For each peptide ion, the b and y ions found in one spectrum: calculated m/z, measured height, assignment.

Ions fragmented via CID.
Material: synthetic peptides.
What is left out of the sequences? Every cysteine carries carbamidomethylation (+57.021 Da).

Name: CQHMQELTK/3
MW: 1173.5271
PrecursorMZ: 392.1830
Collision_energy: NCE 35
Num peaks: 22
147.1128 14 y1
181.1259 3 y3++
213.5813 8 b3++
248.1605 15 y2
279.1016 6 b4++
289.0965 7 b2
309.6765 9 y5++
343.1309 23 b5++
361.2445 31 y3
375.1967 100 y6++
407.6522 19 b6++
426.1554 32 b3
443.7262 47 y7++
464.1942 28 b7++
490.2871 41 y4
514.7180 34 b8++
557.1959 6 b4
618.3457 24 y5
685.2545 5 b5
749.3862 4 y6
814.2971 6 b6
927.3812 2 b7

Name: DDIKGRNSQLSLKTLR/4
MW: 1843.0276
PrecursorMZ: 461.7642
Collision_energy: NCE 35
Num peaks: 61
144.6051 1 y2++
173.1201 1 y4+++
175.1190 5 y1
195.1290 2 y3++
210.8148 1 y5+++
229.1258 1 b6+++
231.0612 7 b2
236.6237 1 b4++
239.8254 1 y6+++
259.1765 3 y4++
265.1345 1 b5++
267.1401 1 b7+++
277.5201 1 y7+++
288.2030 6 y2
296.1508 1 b8+++
315.7185 4 y5++
320.2063 1 y8+++
338.8369 1 b9+++
343.1850 2 b6++
344.1452 2 b3
349.2170 1 y9+++
359.2345 4 y6++
387.2313 1 y10+++
389.2507 38 y3
400.2065 23 b7++
405.5423 4 b11+++
415.7766 4 y7++
443.2370 6 b12+++
443.7225 6 b8++
472.2402 1 b4
479.8058 2 y8++
500.9705 100 y13+++
507.7518 3 b9++
517.3456 18 y4
523.3218 2 y9++
529.2617 2 b5
538.6652 84 y14+++
557.3126 1 b15+++
564.2938 4 b10++
577.0075 4 y15+++
580.3433 6 y10++
607.8098 5 b11++
630.4297 6 y5
658.3939 1 y11++
664.3519 7 b12++
685.3628 1 b6
686.9046 4 y12++
717.4617 6 y6
728.3994 3 b13++
799.4057 1 b7
807.4941 1 y14++
830.5458 1 y7
835.4652 1 b15++
865.0076 1 y15++
886.4377 1 b8
958.6044 1 y8
1014.4963 1 b9
1045.6365 1 y9
1127.5803 1 b10
1214.6124 1 b11
1327.6964 1 b12

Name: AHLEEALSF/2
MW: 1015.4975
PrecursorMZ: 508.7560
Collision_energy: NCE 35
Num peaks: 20
166.0863 28 y1
209.1033 1 b2
226.1186 1 b4++
253.1183 68 y2
322.1874 1 b3
326.1585 1 b6++
366.2024 6 y3
382.7005 4 b7++
426.2165 36 b8++
437.2395 3 y4
451.2299 2 b4
473.2375 1 y8++
566.2820 2 y5
580.2725 4 b5
651.3097 11 b6
695.3246 1 y6
764.3937 100 b7
808.4087 1 y7
851.4258 58 b8
945.4677 1 y8

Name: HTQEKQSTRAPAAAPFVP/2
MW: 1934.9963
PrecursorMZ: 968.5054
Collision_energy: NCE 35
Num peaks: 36
367.1725 1 b3
459.2602 3 y4
496.2150 1 b4
498.7849 1 y10++
530.2973 1 y5
601.3344 1 y6
624.3100 1 b5
668.3419 1 b12++
672.3715 1 y7
703.8604 2 b13++
720.9016 1 y14++
739.3790 6 b14++
752.3686 2 b6
769.4243 2 y8
787.9053 2 b15++
839.4006 1 b7
840.4614 3 y9
861.4395 13 b16++
899.9760 2 y17++
910.9738 100 b17++
940.4483 1 b8
996.5625 1 y10
1096.5494 2 b9
1097.6102 2 y11
1167.5865 3 b10
1184.6422 3 y12
1264.6393 1 b11
1312.7008 2 y13
1335.6764 2 b12
1406.7135 5 b13
1440.7958 1 y14
1477.7506 9 b14
1569.8384 1 y15
1697.8970 1 y16
1721.8718 1 b16
1820.9402 1 b17

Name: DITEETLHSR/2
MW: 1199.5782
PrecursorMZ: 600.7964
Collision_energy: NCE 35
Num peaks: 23
175.1190 2 y1
229.1183 6 b2
262.1510 14 y2
307.1745 1 y5++
330.1660 4 b3
371.6957 4 y6++
399.2099 29 y3
436.2170 5 y7++
459.2086 5 b4
470.2245 1 b8++
486.7409 100 y8++
512.2939 20 y4
543.2829 16 y9++
588.2512 2 b5
613.3416 34 y5
689.2988 5 b6
742.3842 36 y6
802.3829 2 b7
871.4268 26 y7
939.4418 11 b8
972.4745 36 y8
1026.4739 4 b9
1085.5586 1 y9

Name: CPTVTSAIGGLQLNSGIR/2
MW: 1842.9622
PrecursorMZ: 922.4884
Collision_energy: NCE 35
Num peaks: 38
258.0907 1 b2
288.2030 1 y2
345.2245 3 y3
359.1384 3 b3
432.2565 6 y4
458.2068 5 b4
479.2774 1 y9++
546.2994 13 y5
559.2545 5 b5
564.3302 1 y11++
643.3647 1 y13++
646.2865 2 b6
659.3835 17 y6
693.8886 1 y14++
717.3236 10 b7
743.4229 1 y15++
787.4421 26 y7
793.9467 2 y16++
830.4077 24 b8
842.4730 1 y17++
887.4291 10 b9
900.5261 13 y8
944.4506 3 b10
957.5476 32 y9
1014.5691 100 y10
1057.5347 13 b11
1127.6531 39 y11
1185.5933 6 b12
1198.6902 14 y12
1285.7223 20 y13
1298.6772 5 b13
1386.7699 37 y14
1412.7202 5 b14
1485.8384 4 y15
1499.7522 2 b15
1556.7737 1 b16
1586.8860 1 y16
1669.8578 4 b17

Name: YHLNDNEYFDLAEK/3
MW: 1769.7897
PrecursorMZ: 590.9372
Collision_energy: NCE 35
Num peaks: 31
174.0999 1 y3++
276.1554 1 y2
288.1554 1 y5++
301.1295 1 b2
322.1454 1 b5++
347.1925 2 y3
361.6896 5 y6++
379.1668 2 b6++
414.2136 1 b3
443.2213 10 y7++
443.6881 22 b7++
460.2766 2 y4
525.2198 24 b8++
528.2565 1 b4
564.7640 1 y9++
575.3035 14 y5
598.7540 1 b9++
622.2775 1 y10++
643.2834 2 b5
656.2675 2 b10++
679.2990 1 y11++
712.8095 3 b11++
722.3719 44 y6
757.3264 3 b6
804.3704 100 y13++
812.8494 6 b13++
885.4352 17 y7
886.3690 22 b7
1014.4778 2 y8
1049.4323 2 b8
1196.5007 1 b9